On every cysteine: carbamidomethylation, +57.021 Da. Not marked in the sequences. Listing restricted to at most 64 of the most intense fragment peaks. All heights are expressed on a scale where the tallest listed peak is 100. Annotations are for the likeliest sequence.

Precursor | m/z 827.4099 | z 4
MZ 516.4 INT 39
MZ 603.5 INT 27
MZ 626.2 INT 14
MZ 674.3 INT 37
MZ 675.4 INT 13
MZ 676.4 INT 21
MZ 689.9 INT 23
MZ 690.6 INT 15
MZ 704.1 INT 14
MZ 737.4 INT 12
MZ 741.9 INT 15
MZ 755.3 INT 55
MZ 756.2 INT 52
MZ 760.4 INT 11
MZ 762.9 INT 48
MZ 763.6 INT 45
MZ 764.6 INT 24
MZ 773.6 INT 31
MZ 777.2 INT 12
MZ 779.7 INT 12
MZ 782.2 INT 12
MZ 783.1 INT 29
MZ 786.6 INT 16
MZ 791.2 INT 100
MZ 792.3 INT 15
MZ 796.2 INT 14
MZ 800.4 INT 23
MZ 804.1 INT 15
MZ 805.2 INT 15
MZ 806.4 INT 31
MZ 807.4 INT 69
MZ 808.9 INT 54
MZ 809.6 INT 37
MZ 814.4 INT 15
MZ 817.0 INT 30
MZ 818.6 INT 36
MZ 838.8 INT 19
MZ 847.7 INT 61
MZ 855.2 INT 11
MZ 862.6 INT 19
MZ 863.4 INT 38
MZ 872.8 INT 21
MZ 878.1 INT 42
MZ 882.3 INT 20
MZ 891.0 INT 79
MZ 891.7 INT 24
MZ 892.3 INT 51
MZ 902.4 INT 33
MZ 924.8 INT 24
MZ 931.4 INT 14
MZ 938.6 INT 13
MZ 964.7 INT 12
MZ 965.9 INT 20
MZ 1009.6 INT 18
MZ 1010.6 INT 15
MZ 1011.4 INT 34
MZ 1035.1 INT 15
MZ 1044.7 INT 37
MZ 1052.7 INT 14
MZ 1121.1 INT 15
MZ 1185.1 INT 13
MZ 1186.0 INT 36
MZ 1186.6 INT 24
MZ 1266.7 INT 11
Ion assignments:
516.4	y5
603.5	y6
626.2	b12^2
674.3	y7
675.4	y7 M+1
773.6	y8
791.2	b15^2
806.4	y16^2
847.7	b16^2
863.4	y17^2
891.0	b17^2
1011.4	b20^2
1185.1	b23^2
1266.7	b24^2 or y12-NH3
Plausible peptides:
1. AITSAQGEHQINQMALSPSGSM(+15.99)LYVASGNAVR selected as M+2, 0.85
PTMs: oxidation on M22
Matched intensity: 30%
Bond coverage: 10 of 31
Taxon: Mus musculus
Precursor neutral mass: 3305.610 Da (M+2 peak)

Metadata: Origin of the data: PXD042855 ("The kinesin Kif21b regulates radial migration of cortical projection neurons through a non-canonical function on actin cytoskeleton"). The sample was sourced from Mus musculus. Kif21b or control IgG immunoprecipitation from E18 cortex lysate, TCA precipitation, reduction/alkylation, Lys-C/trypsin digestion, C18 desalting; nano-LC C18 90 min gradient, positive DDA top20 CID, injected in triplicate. Experimental condition: material: brain cortex; time: embryonic day 18. The digestion used trypsin. Instrument and fragmentation method: Orbitrap Exploris 480, CID. The fragment scans are low resolution (about ±0.5 m/z).